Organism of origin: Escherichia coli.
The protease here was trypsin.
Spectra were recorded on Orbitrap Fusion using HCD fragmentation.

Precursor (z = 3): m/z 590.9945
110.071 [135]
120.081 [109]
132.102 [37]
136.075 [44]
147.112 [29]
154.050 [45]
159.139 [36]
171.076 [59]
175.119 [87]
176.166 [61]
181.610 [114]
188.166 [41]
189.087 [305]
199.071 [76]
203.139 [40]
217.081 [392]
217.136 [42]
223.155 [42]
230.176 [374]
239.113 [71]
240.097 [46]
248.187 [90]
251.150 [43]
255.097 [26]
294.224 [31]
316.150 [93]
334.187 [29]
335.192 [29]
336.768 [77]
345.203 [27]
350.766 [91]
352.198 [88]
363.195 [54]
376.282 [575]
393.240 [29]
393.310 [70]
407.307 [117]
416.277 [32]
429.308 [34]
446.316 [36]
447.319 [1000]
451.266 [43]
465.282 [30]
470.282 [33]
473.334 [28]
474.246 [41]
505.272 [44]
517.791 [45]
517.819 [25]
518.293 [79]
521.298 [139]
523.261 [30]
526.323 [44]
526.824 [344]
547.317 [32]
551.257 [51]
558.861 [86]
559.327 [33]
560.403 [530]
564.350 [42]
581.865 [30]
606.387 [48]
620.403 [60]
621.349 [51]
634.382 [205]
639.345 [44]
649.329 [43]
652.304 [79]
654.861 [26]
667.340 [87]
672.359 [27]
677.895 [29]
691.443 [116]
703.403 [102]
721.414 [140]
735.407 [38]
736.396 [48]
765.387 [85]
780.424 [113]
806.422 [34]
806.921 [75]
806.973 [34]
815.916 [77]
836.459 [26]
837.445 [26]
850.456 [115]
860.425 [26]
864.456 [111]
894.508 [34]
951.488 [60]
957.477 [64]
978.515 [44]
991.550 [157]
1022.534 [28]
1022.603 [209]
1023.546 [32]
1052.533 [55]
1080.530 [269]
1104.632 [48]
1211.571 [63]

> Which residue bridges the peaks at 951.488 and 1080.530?
It works out to 129.042, which fits glutamate (E) (residue mass 129.043).

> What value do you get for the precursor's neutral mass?
It comes to 1769.962 Da, via (m/z − 1.00728) × 3.

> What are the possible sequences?
SEVLTHIGNEMLAK(tmt) (99%)

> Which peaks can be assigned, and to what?
691.443 = y4 | 991.550 = y7 | 1104.632 = y8 | 621.349 = y9 2+ | 217.081 = b2 | 316.150 = b3 | 667.340 = b6 | 780.424 = b7 | 837.445 = b8 | 951.488 = b9 | 1080.530 = b10 | 1211.571 = b11 | 199.071 = b2-H2O | 649.329 = b6-H2O | 189.087 = a2 | 639.345 = a6 | 1052.533 = a10 | 223.155 = HI-CO internal | 239.113 = TH internal | 251.150 = HI internal | 334.187 = LTH-H2O internal | 352.198 = LTH internal | 451.266 = VLTH internal | 465.282 = LTHI internal | 110.071 = immonium H

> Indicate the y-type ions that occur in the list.
y4, y7, y8 and y9.

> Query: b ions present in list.
b2, b3, b6, b7, b8, b9, b10 and b11.

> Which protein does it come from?
PTS system galactitol-specific EIIA component (gatA, P69814), residues 16 to 29.

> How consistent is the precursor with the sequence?
Referenced to the computed m/z of 590.9922, the error is +3.8 ppm.